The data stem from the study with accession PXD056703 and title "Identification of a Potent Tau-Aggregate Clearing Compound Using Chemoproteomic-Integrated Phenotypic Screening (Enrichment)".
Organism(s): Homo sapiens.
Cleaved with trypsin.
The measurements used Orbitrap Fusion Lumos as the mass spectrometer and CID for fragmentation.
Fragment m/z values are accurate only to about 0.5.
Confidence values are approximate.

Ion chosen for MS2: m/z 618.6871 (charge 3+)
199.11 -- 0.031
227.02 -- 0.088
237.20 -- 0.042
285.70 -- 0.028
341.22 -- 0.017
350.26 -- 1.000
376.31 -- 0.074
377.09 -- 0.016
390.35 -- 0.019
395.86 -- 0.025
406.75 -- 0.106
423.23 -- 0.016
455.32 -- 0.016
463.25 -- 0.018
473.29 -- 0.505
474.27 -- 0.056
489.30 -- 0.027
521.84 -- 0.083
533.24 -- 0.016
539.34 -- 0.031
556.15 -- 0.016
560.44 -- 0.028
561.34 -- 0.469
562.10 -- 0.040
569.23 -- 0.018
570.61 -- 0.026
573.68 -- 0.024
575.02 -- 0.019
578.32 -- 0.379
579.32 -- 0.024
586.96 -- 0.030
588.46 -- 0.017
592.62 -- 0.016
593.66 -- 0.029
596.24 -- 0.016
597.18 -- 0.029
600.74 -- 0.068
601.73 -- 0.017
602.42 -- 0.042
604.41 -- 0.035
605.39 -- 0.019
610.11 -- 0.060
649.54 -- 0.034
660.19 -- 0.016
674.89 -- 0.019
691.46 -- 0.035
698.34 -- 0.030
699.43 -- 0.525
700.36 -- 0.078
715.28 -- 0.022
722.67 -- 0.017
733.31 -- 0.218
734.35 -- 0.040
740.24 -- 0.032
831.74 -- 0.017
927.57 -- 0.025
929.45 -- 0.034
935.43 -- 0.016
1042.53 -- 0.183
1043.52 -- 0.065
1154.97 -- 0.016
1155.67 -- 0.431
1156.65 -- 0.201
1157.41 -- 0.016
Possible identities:
1. LDDIFEPVLIPEPK(+229.16) - 0.99
Modified residues: a TMT 6/10/11-plex tag on K14
Elemental formula: C85[13C]4H141N16[15N]O25
Protein match: Cytoskeleton-associated protein 5 (CKAP5, Q14008)
Location: 1510-1523
Precursor neutral mass: 1853.039 Da
Order taken from the database: L1-F5, P7-V8
Peak assignments: y4++ = 350.26, y4 = 699.43, y2 = 473.29, y8++ = 561.34, b10 = 1155.67, b10++ = 578.32, b6 = 733.31, b10 isotope = 1156.65, b9 = 1042.53, y5++ or b7-H2O++ = 406.75, b9++ = 521.84, y4 isotope = 700.36, y1 = 376.31, b9 isotope = 1043.52, y2 isotope = 474.27, y2++ = 237.20, y3 = 602.42, b6 isotope = 734.35, b5 = 604.41, b8 = 929.45, b6-H2O = 715.28